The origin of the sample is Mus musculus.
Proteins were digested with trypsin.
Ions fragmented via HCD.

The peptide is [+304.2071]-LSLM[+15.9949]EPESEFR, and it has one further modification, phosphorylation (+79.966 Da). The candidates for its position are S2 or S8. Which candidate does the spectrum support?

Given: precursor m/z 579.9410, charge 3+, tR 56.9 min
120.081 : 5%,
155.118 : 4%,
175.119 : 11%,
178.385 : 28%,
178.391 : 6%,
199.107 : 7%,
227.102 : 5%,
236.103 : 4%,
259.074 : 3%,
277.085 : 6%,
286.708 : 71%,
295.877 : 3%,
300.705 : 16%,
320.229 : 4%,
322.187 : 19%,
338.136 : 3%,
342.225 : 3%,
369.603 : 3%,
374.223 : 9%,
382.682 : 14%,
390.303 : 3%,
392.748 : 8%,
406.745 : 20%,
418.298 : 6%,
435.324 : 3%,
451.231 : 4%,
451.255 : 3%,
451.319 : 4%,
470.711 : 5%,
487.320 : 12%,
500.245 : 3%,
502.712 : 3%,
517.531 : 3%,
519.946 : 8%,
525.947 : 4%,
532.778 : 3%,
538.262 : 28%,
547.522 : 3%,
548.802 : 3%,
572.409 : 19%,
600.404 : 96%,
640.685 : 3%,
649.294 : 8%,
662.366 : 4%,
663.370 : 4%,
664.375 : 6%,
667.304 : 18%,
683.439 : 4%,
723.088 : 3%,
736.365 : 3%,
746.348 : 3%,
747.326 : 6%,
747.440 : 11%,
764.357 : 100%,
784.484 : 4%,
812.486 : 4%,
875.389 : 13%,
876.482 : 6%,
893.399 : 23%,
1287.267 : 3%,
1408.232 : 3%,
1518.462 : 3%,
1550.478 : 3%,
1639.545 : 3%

ion(s): y4 at 538.262, y6 at 764.357 and y7 at 893.399 | fits: S2 | does not fit: S8. The residue carrying it is S2: [+304.2071]-LS[+79.9663]LM[+15.9949]EPESEFR.

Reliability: 0.99
Identified fragments:
- 120.081: imm(F)
- 175.119: y1
- 199.107: EP-CO internal
- 227.102: EP internal
- 259.074: M[+15.9949]E-H2O internal
- 277.085: M[+15.9949]E internal
- 322.187: y2
- 382.682: y6^2+
- 390.303: a1
- 418.298: b1
- 451.231: y3
- 487.320: b2-H3PO4
- 538.262: y4
- 600.404: b3-H3PO4
- 649.294: y5-H2O
- 667.304: y5
- 746.348: y6-H2O
- 747.326: y6-NH3
- 747.440: b4-H3PO4
- 764.357: y6
- 875.389: y7-H2O
- 876.482: b5-H3PO4
- 893.399: y7